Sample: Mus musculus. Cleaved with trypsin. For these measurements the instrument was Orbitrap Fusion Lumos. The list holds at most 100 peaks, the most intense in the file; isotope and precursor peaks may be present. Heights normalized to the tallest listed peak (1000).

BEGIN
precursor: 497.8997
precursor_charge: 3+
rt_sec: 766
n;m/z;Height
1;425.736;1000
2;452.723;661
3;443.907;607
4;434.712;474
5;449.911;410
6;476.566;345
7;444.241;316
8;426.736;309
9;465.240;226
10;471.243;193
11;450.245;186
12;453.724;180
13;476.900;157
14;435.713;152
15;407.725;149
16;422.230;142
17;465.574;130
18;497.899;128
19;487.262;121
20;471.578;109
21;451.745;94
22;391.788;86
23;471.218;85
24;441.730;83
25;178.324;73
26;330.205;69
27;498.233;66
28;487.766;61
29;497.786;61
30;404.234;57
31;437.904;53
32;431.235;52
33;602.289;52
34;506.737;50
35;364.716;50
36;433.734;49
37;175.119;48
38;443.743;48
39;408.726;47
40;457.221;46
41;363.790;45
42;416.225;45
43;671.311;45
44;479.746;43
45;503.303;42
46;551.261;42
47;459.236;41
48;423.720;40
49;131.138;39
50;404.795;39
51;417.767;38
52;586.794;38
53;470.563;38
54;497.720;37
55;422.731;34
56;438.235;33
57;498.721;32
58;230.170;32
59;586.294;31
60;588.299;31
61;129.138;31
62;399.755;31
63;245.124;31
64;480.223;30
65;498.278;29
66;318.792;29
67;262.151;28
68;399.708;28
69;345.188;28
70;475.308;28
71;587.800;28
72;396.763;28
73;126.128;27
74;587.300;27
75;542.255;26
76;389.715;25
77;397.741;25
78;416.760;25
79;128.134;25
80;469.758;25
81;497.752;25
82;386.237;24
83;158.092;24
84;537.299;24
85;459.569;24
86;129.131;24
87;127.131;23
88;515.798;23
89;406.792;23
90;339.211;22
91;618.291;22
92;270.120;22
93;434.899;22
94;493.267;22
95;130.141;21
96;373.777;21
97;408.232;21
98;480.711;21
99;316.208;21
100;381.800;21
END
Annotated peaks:
175.12  y(1) +R
262.15  y(2) +S
480.22  y(4) +AM(ox)
551.26  y(5) +A
404.23  b(2) +(tmt)-SS
503.30  b(3) +V
330.21  b(4)^2+ +R
471.22  b(6)^2+ +S(ph)D
506.74  b(7)^2+ +A
542.26  b(8)^2+ +A
158.09  y(1)-NH3
245.12  y(2)-NH3
345.19  y(3)-CH4SO
416.23  y(4)-CH4SO
487.26  y(5)-CH4SO
602.29  y(6)-CH4SO
364.72  b(5)-H3PO4^2+
422.23  b(6)-H3PO4^2+
493.27  b(8)-H3PO4^2+
475.31  a(3)
465.24  prec-H3PO4^3+
476.57  prec-CH4SO^3+
497.90  prec^3+
230.17  cleaved tag
126.13  reporter ion
127.13  reporter ion
128.13  reporter ion
129.13  reporter ion
129.14  reporter ion
130.14  reporter ion
131.14  reporter ion
422.73  b(6)-H3PO4^2+ M+1
465.57  prec-H3PO4^3+ M+1
476.90  prec-CH4SO^3+ M+1
498.23  prec^3+ M+1
Candidate peptides: {"(tmt)-SSVRS(ph)DAAM(ox)SR": "almost certain, 99%"}
Cleavages seen: 8 of 10
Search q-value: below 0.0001
Protein's organism: Mus musculus
Neutral mass: 1490.677 Da
Residues whose order the peaks leave open: S1-S2, S5-D6